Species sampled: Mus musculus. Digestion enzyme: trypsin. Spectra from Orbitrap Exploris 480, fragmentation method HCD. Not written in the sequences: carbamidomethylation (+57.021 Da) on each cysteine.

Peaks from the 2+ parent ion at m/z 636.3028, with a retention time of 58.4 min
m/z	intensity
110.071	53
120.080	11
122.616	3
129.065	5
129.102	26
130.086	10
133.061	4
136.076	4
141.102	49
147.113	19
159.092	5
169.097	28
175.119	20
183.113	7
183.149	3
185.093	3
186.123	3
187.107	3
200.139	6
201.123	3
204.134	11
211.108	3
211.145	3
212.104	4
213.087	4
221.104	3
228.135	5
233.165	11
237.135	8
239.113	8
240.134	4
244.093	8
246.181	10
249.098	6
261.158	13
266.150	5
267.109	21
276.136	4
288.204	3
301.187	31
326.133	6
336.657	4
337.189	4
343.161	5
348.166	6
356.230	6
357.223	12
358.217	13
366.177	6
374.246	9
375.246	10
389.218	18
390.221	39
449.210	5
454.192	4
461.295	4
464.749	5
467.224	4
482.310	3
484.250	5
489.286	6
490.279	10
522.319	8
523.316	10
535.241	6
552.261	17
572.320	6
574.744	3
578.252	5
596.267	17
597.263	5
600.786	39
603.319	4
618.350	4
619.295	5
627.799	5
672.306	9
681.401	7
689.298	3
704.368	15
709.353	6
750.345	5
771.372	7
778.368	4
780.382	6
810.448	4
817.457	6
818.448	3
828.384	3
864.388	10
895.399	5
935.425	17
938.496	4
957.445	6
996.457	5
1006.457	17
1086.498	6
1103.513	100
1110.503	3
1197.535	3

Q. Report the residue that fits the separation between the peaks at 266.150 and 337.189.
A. Gap of 71.039 observed, consistent with residue mass 71.037 for alanine (A).

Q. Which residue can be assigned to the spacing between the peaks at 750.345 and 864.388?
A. The two peaks differ by 114.043; this matches asparagine (N), residue mass 114.043.

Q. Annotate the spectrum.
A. 1103.513: y10 | 141.102: a2 | 600.786: y11++ | 169.097: b2 | 175.119: y1 | 552.261: y10++ | 935.425: y8 | 1006.457: y9 | 864.388: y7 | 266.150: b3 | 750.345: y6 | 337.189: b4 | 240.134: int(PAA)

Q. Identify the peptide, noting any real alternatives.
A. APPAANMESVER
How sure: 99%

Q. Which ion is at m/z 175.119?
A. mz=175.119; ion=y1; description=the last residue (R), charge 1+

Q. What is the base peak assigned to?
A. You are looking at y10 at m/z 1103.513, which corresponds to the last 10 residues (PAANMESVER), charge 1+.

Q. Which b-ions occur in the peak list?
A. b2, b3 and b4.